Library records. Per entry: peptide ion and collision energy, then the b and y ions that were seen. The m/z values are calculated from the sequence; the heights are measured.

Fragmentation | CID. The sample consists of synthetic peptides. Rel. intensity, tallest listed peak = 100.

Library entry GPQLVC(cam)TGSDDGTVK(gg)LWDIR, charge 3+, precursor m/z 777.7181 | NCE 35
283.140 8 b3
288.203 67 y2
295.158 2 y4^2
351.700 2 y5^2
396.224 25 b4
403.230 22 y3
472.769 14 y6^2
495.293 46 b5
522.303 12 y7^2
572.827 6 y8^2
589.309 45 y4
601.338 20 y9^2
655.323 20 b6
658.852 10 y10^2
702.393 50 y5
716.365 8 y11^2
756.371 32 b7
759.881 62 y12^2
788.392 14 y13^2
813.392 11 b8
815.380 11 b15^2
838.916 26 y14^2
871.923 7 b16^2
900.424 14 b9
918.931 100 y15^2
944.531 48 y6
964.962 6 b17^2
968.465 50 y16^2
1015.451 19 b10
1022.476 65 b18^2
1025.007 71 y17^2
1043.600 14 y7
1079.018 11 b19^2
1089.036 8 y18^2
1130.478 9 b11
1137.563 4 y19^2
1144.647 2 y8
1187.500 3 b12
1201.669 8 y9
1288.547 7 b13
1316.696 2 y10
1387.616 9 b14
1431.723 2 y11
1629.754 1 b15

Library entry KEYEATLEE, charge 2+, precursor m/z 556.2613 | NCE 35
258.145 3 b2
277.103 23 y2
311.148 1 b5^2
390.187 21 y3
418.213 5 b7^2
421.208 9 b3
482.735 44 b8^2
491.235 27 y4
550.251 7 b4
562.272 2 y5
621.288 41 b5
691.314 7 y6
722.336 34 b6
835.420 80 b7
854.378 3 y7
964.462 100 b8

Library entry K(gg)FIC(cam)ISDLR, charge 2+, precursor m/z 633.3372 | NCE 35
288.203 98 y2
388.710 2 b5^2
390.214 33 b2
403.230 8 y3
490.262 39 y4
503.298 63 b3
512.268 2 y8^2
546.281 3 b8^2
603.346 23 y5
663.328 11 b4
763.377 87 y6
776.412 35 b5
863.444 7 b6
876.461 100 y7
978.471 70 b7
1023.529 13 y8
1091.555 8 b8

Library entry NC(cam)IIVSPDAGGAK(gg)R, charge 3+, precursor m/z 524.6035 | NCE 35
273.161 1 y4^2
275.081 26 b2
301.672 3 y5^2
337.191 7 y6^2
388.165 24 b3
417.257 3 y2
443.230 34 y8^2
486.746 41 y9^2
488.294 3 y3
501.249 12 b4
536.281 24 y10^2
545.315 7 y4
592.823 86 y11^2
600.317 10 b5
602.337 14 y5
649.365 100 y12^2
673.374 4 y6
687.349 4 b6
729.380 2 y13^2
788.401 1 y7
885.454 5 y8
899.429 2 b8
972.486 3 y9
1071.554 1 y10

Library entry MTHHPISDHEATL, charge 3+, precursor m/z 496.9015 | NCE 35
185.581 1 b3^2
233.095 18 b2
302.637 2 b5^2
304.187 2 y3
343.161 1 y6^2
359.179 14 b6^2
370.154 5 b3
386.677 2 y7^2
402.695 3 b7^2
433.229 5 y4
443.219 2 y8^2
460.208 8 b8^2
507.213 11 b4
528.738 8 b9^2
560.275 6 y10^2
570.288 2 y5
593.259 25 b10^2
604.266 5 b5
628.805 62 y11^2
679.328 100 y12^2
685.315 2 y6
717.350 2 b6
772.347 14 y7
919.409 2 b8
982.484 5 y9

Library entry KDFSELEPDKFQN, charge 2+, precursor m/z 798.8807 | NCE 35
244.129 6 b2
261.119 2 y2
391.198 6 b3
408.188 5 y3
478.230 3 b4
536.283 16 y4
603.786 1 y10^2
607.272 12 b5
651.310 4 y5
668.825 9 b11^2
677.320 8 y11^2
720.356 25 b6
732.854 49 b12^2
734.833 5 y12^2
748.362 100 y6
849.399 96 b7
877.405 17 y7
946.452 3 b8
990.489 17 y8
1061.479 25 b9
1119.532 4 y9
1189.573 17 b10
1206.564 5 y10
1336.642 13 b11
1353.632 9 y11
1464.701 1 b12
1468.659 7 y12

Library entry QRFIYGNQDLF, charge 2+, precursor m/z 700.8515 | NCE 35
279.170 9 y2
285.167 9 b2
394.197 2 y3
432.235 6 b3
504.257 8 b8^2
522.256 8 y4
545.319 76 b4
561.770 69 b9^2
618.312 100 b10^2
636.299 5 y5
636.822 2 y10^2
708.383 35 b5
765.404 8 b6
856.384 49 y7
879.447 14 b7
969.468 3 y8
1007.506 14 b8
1116.536 11 y9
1122.533 23 b9
1235.617 3 b10

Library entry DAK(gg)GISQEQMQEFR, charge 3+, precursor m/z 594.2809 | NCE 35
175.119 6 y1
187.071 5 b2
243.619 3 b4^2
290.148 5 y4^2
300.161 3 b5^2
322.187 50 y2
343.677 2 b6^2
355.668 23 y5^2
407.706 5 b7^2
419.697 21 y6^2
429.209 75 b3
451.230 66 y3
472.228 22 b8^2
484.219 34 y7^2
486.231 12 b4
536.257 44 b9^2
548.248 34 y8^2
579.289 100 y4
599.315 38 b5
601.777 11 b10^2
648.306 13 y10^2
665.806 30 b11^2
676.817 63 y11^2
686.347 20 b6
710.329 96 y5
730.328 32 b12^2
797.886 100 y12^2
803.862 11 b13^2
814.405 21 b7
833.404 6 y13^2
838.388 53 y6
943.448 13 b8
967.430 47 y7
1071.506 10 b9
1202.547 3 b10